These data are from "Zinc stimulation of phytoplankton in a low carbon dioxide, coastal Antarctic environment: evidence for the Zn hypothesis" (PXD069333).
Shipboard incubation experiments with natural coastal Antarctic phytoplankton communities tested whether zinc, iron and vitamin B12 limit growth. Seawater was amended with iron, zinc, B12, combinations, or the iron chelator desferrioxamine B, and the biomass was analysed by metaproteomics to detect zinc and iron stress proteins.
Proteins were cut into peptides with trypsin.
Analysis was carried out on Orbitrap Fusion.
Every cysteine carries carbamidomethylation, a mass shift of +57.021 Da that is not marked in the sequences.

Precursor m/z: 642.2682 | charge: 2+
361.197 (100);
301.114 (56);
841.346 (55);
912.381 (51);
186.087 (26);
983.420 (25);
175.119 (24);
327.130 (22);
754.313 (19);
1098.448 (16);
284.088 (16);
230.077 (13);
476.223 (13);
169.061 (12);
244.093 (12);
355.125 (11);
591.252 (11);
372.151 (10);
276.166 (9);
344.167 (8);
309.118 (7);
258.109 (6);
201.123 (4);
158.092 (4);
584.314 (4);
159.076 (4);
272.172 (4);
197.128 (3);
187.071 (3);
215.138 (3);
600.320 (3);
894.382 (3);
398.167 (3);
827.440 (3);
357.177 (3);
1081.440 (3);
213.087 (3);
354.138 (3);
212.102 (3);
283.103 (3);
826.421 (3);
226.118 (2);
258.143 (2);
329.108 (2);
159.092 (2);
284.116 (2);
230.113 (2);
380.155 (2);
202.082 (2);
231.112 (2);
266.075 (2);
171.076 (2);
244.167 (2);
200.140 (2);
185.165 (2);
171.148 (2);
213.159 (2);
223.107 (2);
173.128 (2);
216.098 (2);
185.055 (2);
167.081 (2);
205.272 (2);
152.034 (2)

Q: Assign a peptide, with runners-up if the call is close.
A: ANDAASYDDWR [99%]

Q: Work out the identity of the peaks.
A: 158.092 a2; 159.076 internal AS; 159.092 imm. W; 169.061 b2-NH3; 175.119 y1; 186.087 b2; 187.071 internal DA; 202.082 internal ND-CO; 212.102 internal AAS-H2O; 230.077 internal ND; 230.113 internal AAS; 258.109 internal DAA; 283.103 b3-H2O; 284.088 b3-NH3; 301.114 b3; 344.167 y2-NH3; 354.138 b4-H2O; 355.125 b4-NH3; 361.197 y2; 372.151 b4; 476.223 y3; 591.252 y4; 754.313 y5; 841.346 y6; 912.381 y7; 983.420 y8; 1098.448 y9